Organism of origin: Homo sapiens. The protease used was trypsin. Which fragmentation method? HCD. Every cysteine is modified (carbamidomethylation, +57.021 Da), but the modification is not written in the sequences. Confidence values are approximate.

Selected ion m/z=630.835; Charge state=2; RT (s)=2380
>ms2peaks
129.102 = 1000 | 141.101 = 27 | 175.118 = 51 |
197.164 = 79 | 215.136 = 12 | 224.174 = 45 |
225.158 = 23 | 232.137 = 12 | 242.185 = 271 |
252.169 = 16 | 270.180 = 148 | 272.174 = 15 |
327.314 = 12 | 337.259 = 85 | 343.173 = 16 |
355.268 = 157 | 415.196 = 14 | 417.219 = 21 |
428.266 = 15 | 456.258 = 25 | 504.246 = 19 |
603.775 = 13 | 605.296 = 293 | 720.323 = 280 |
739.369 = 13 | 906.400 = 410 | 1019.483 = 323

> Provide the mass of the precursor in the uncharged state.
Take the m/z, subtract 1.00728, multiply what remains by 2, and you get 1259.655 Da.

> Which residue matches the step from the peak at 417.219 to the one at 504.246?
Gap 87.027: serine (S), residue mass 87.032.

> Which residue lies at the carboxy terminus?
R, arginine.

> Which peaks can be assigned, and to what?
* 175.118 = y1
* 224.174 = b2-H2O
* 225.158 = b2-NH3
* 232.137 = y2
* 242.185 = b2
* 337.259 = b3-H2O
* 343.173 = y3-NH3
* 355.268 = b3
* 415.196 = internal LWD
* 417.219 = y4
* 428.266 = internal KLW
* 504.246 = y5
* 605.296 = y6
* 720.323 = y7
* 906.400 = y8
* 1019.483 = y9

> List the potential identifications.
LKLWDTSGQGR, 99%

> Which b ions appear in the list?
b2 and b3.